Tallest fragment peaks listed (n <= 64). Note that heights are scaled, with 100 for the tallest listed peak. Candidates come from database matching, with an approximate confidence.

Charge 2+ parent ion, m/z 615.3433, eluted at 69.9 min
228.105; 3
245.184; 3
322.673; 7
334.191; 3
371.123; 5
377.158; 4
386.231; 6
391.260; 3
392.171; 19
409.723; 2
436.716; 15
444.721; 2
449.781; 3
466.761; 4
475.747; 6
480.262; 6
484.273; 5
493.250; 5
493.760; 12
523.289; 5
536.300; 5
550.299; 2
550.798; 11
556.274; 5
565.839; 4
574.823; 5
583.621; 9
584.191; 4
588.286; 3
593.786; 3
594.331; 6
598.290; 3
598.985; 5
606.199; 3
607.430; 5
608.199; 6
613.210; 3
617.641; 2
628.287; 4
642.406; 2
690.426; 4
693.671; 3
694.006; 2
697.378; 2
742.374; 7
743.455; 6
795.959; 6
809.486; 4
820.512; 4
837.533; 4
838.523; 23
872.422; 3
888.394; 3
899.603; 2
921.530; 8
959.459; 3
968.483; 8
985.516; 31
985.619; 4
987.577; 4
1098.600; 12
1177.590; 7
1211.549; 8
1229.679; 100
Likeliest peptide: M(+15.99)LMPVHFLLL (60%) or MLM(+15.99)PVHFLLL (35%)
Positional isomers that this scan does not fully resolve.
From protein: Urocortin-3 (UCN3, Q969E3); Residues: 1-10; Species: Homo sapiens; Observed mass: 1228.672 Da
Peak assignments (best match): y2 = 245.184; y5 = 642.406; y7 = 838.523; b3 = 392.171; b5 = 588.286; b7 = 872.422; b7^2 = 436.716; b8 = 985.516; b8^2 = 493.250; b9 = 1098.600; precursor = 1229.679; int. PVH = 334.191

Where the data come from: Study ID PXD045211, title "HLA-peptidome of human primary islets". Sample origin: Homo sapiens. Islets lysed by bead beating in IGEPAL buffer; HLA-I complexes immunoprecipitated with W6/32 beads, peptides acid-eluted, 5 kDa filtered, C18 cleaned; nanoElute Aurora C18 60 min gradient on timsTOF SCP, DDA-PASEF. Experimental condition: material: pancreatic islets; clinical group: non-diabetic donor; treatment: none (untreated); extract: HLA class I-bound peptides (W6/32 immunoprecipitation). Digestion: none; peptides measured without protease treatment. Measured on timsTOF SCP.